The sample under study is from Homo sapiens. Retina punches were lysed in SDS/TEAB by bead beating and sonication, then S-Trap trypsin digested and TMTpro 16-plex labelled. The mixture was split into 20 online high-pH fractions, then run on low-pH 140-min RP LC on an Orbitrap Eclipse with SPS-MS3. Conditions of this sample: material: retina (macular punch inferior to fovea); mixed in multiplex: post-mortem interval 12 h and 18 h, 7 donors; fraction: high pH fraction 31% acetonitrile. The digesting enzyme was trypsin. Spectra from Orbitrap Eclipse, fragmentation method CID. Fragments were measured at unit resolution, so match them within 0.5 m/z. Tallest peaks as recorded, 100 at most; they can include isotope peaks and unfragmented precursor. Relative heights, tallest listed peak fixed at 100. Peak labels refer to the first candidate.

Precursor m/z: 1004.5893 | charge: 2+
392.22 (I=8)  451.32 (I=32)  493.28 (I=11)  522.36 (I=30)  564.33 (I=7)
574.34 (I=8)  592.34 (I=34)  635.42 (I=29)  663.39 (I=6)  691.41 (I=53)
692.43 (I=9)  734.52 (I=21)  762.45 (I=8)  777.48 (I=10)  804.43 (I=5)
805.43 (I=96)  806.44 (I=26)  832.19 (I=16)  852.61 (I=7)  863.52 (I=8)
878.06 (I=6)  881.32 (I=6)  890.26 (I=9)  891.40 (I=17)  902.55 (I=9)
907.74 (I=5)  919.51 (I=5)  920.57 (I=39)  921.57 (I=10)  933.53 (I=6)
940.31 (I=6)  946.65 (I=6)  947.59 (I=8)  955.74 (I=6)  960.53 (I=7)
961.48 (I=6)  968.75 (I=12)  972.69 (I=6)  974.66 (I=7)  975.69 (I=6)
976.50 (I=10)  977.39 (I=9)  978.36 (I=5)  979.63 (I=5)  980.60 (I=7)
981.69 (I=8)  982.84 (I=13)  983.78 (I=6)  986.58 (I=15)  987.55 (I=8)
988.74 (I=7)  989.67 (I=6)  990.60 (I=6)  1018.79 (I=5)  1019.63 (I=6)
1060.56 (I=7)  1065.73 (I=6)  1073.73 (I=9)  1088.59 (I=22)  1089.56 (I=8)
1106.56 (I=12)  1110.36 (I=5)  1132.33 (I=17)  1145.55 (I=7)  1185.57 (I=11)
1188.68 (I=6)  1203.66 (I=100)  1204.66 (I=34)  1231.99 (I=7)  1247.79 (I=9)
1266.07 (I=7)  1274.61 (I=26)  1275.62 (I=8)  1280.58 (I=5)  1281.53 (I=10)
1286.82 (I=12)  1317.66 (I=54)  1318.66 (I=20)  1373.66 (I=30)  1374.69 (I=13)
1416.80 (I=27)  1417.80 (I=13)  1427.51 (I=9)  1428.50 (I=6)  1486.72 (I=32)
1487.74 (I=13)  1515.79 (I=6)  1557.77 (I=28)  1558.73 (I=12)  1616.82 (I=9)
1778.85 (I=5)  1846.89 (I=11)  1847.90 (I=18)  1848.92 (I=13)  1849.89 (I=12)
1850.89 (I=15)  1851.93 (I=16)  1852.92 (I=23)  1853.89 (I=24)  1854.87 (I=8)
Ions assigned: b1 392.22; y1 451.32; b2 493.28; y2 522.36; a3 564.33; b3-H2O 574.34; b3 592.34; y3 635.42; a4 663.39; b4 691.41; b4 isotope 692.43; y4 734.52; a5 777.48; b5 805.43; b5 isotope 806.44; y5 863.52; b6 902.55; y6 920.57; y6 isotope 921.57; a7 1060.56; b7 1088.59; y7 1106.56; b8 1145.55; y8 1203.66; y8 isotope 1204.66; b9 1274.61; b9 isotope 1275.62; y9 1317.66; y9 isotope 1318.66; b10 1373.66; b10 isotope 1374.69; y10 1416.80; y10 isotope 1417.80; b11 1486.72; b11 isotope 1487.74; y11 1515.79; b12 1557.77; b12 isotope 1558.73; y12 1616.82
Peptide candidates: {"(tmtpro)-STVVNPWGEVLAK(tmtpro)": "99%"}
Mods: a TMTpro tag on the N-terminus and a TMTpro tag on K13 | Elemental formula: C80[13C]14H152N18[15N]4O25 | Theoretical neutral mass: 2007.1650 Da | Precursor mass error: -0.5 ppm | Explained intensity: 63% | Bond coverage: 12 of 12 | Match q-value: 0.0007 | From protein: Omega-amidase NIT2 (NIT2, Q9NQR4) | Location: 222-234 | Species: Homo sapiens | Peptide ends: one end was not made by the enzyme